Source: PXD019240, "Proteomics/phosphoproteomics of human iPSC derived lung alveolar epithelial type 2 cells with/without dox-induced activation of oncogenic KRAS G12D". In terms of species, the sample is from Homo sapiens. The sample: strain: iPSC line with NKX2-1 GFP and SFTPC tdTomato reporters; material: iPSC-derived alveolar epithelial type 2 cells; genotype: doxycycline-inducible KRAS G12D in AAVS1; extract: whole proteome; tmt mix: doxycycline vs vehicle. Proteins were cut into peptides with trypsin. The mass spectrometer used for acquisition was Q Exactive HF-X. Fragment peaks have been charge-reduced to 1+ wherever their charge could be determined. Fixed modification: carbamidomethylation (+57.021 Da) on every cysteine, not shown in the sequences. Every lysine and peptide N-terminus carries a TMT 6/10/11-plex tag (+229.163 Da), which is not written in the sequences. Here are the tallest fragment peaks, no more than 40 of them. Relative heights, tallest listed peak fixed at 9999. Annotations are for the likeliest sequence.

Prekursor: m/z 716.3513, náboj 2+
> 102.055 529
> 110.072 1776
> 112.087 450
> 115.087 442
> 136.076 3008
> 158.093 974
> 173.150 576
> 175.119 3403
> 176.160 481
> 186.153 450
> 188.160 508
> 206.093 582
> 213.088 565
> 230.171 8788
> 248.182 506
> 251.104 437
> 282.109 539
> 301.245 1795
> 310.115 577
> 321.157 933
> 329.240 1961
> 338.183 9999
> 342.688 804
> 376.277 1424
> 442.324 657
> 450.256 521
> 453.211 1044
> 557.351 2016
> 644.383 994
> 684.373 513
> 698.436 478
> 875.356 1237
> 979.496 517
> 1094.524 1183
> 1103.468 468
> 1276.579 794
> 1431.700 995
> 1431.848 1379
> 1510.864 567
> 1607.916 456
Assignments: y1 +R = 175.119; y2 +Y = 338.183; y3 +D = 453.211; y7 = 875.356; y9 +LD = 1103.468; b1 +V = 329.240; b2 +L = 442.324; b3 +D = 557.351; b4 +S = 644.383; b7 +YGD = 979.496; b8 +D = 1094.524; y1-NH3 = 158.093; y2-NH3 = 321.157; a1 = 301.245; prec = 1431.700; SY internal = 251.104; immonium R-NH3 = 112.087; immonium Y = 136.076; cleaved tag = 230.171
Putative IDs:
- VLDSYGDDYR: 99%
PTMs: only the fixed ones | Elemental formula: C60[13C]4H95N14[15N]O22 | Explained intensity: 74% | Bonds covered: 7 of 9 | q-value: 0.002 | Residues whose order the peaks leave open: Y5-D7